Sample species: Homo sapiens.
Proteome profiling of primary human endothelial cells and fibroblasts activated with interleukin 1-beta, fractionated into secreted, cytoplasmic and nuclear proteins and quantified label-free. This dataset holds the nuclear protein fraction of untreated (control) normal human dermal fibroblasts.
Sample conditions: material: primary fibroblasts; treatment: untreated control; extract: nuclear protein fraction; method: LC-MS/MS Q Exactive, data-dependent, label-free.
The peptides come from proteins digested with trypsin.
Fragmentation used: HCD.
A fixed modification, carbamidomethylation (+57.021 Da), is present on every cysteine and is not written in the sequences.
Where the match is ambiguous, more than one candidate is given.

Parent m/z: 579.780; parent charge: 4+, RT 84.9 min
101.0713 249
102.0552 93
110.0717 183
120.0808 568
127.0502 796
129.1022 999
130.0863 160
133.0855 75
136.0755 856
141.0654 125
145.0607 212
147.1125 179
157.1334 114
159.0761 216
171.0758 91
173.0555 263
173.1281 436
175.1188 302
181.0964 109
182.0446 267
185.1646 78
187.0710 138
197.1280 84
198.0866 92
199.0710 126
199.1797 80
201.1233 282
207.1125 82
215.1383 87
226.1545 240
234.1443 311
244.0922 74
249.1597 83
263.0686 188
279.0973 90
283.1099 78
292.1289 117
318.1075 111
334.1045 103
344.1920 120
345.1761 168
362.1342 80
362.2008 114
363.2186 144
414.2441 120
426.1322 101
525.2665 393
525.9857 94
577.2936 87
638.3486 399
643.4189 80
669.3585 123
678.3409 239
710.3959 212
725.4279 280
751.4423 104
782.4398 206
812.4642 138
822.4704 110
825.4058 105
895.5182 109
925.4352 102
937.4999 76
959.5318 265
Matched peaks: imm. Q 101.07; imm. E 102.06; y1-H2O 129.10; y1-NH3 130.09; imm. Y 136.08; a2 145.06; y1 147.11; b2 173.06; y2 234.14; b3 244.09; ADM(+15.99) internal 334.10; y3-H2O 344.19; y3-NH3 345.18; y3 362.20; DM(+15.99)Y internal 426.13; y4 525.27; y5 638.35; PKKEDA internal 669.36; y12 2+ 710.40; y7 822.47; y8 937.50
Suggested sequence: GDADM(+15.99)YDLPKKEDALLYQSK
Posterior probability: 99%
Mods: oxidation on M5
Share of listed intensity explained: 42%
Neutral mass: 2315.091 Da
Order taken from the database: G1-D2, D4-L8, P9-E12, A14-L15